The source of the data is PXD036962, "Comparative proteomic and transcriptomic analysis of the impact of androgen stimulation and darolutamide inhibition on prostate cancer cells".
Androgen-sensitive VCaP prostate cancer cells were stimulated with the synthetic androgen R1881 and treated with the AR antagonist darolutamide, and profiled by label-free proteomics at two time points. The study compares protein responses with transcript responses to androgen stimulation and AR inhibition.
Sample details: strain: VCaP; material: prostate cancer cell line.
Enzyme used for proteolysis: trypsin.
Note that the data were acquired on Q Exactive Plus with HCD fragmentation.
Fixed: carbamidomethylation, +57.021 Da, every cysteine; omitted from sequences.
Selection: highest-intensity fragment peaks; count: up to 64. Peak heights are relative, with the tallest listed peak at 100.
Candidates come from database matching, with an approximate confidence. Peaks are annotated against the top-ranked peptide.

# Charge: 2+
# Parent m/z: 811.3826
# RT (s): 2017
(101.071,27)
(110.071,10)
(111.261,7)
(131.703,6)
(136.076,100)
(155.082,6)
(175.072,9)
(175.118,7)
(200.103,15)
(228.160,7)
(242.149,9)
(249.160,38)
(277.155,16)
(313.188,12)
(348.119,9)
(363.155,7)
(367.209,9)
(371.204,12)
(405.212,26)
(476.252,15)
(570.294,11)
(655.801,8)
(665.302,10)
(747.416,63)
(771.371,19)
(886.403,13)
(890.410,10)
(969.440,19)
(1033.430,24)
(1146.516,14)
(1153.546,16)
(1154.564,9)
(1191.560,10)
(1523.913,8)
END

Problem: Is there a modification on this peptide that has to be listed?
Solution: Yes. To be listed: oxidation on M6.

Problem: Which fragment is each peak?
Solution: y3 +SHK at 371.204, y5 +AQ at 570.294, y7 +SN at 771.371, y8 +D at 886.403, y9 +M(+15.99) at 1033.430, y10 +I at 1146.516, b2 +YL at 277.155, b3 +Q at 405.212, b4 +A at 476.252, y9-CH4SO at 969.440, a2 at 249.160, internal-QA at 200.103, internal-LQ at 242.149, internal-LQA at 313.188, imm(Q) at 101.071, imm(H) at 110.071, imm(Y) at 136.076

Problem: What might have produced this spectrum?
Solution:
- YLQAIM(+15.99)DSNAQSHK	confident

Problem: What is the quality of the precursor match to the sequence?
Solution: With a calculated m/z of 811.3856, the error comes to -3.7 ppm.

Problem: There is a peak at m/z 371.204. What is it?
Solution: The peak at m/z 371.204 is y3: the last 3 residues (SHK), charge 1+.

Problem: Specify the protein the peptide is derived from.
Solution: Phosphatidylinositol-3,5-bisphosphate 3-phosphatase MTMR2 (MTMR2, Q13614), residues 302 to 315.